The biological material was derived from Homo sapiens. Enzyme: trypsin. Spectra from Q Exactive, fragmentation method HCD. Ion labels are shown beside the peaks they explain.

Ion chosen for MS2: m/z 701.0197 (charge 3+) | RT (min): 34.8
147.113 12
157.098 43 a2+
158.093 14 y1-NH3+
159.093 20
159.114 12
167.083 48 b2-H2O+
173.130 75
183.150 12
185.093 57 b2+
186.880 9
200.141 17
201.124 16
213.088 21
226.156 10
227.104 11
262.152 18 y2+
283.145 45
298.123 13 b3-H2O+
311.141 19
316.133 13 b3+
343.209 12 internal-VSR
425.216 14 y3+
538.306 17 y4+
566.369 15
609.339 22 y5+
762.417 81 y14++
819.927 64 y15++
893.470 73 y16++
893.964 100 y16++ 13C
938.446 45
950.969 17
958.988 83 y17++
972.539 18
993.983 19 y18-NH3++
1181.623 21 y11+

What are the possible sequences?
PSMFDVSRELGSSVALYSR (prob. 99%)

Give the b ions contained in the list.
b2 and b3.

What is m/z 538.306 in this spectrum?
The peak at m/z 538.306 is assigned to y4+, which represents the last 4 residues (LYSR), charge 1+.

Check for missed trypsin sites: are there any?
Yes: after R8 (1 in all).

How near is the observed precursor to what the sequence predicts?
theoretical_mz=701.0176; error=+3.0 ppm.